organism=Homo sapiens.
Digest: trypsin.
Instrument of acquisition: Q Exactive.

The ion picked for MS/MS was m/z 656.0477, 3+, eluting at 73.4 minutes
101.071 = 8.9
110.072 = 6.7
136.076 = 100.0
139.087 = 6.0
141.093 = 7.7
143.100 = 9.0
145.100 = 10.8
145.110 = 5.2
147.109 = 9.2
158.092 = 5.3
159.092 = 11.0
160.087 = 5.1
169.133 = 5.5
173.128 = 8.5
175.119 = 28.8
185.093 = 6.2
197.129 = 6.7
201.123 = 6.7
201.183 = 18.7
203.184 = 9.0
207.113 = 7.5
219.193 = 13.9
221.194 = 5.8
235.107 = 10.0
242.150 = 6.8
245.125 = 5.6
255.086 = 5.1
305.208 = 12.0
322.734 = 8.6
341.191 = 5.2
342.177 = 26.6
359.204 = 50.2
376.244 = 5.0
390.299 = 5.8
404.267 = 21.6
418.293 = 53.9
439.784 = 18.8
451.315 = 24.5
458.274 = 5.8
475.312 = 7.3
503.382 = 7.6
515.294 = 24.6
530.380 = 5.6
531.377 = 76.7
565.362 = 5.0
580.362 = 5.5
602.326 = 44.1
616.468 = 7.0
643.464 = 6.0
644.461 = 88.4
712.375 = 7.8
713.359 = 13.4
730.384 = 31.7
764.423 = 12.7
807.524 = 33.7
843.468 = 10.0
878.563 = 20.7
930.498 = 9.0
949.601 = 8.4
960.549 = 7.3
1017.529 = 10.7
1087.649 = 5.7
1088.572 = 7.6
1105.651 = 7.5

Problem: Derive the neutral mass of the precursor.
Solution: 1965.121 Da [(m/z − 1.00728) × 3].

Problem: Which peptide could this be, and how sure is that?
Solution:
1. [iTRAQ8plex]-LLIYAASSLQSGVPSR (confident)

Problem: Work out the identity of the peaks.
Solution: immonium Q 101.07 | immonium Y 136.08 | y(1)-NH3 158.09 | int(VP-CO) 169.13 | int(SL-CO) 173.13 | y(1) 175.12 | int(PS) 185.09 | int(VP) 197.13 | int(SL) 201.12 | int(YA-CO) 207.11 | int(YA) 235.11 | int(LQ) 242.15 | y(2)-NH3 245.13 | y(3)-H2O 341.19 | y(3)-NH3 342.18 | y(3) 359.20 | a(1) 390.30 | b(1) 418.29 | y(4) 458.27 | a(2) 503.38 | y(5) 515.29 | b(2) 531.38 | y(6) 602.33 | a(3) 616.47 | b(3) 644.46 | y(7)-H2O 712.38 | y(7)-NH3 713.36 | y(7) 730.38 | b(4) 807.52 | y(8) 843.47 | b(5) 878.56 | y(9) 930.50 | b(6) 949.60 | y(10) 1017.53 | y(11) 1088.57 | b(8)-H2O 1105.65

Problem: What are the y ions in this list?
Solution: y1, y3, y4, y5, y6, y7, y8, y9, y10 and y11.

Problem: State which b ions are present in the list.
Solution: b1, b2, b3, b4, b5 and b6.

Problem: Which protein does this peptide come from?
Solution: Immunoglobulin kappa variable 1D-12 (IGKV1D-12, P01611), residues 68 to 83 (other genes whose proteins hold it: 3).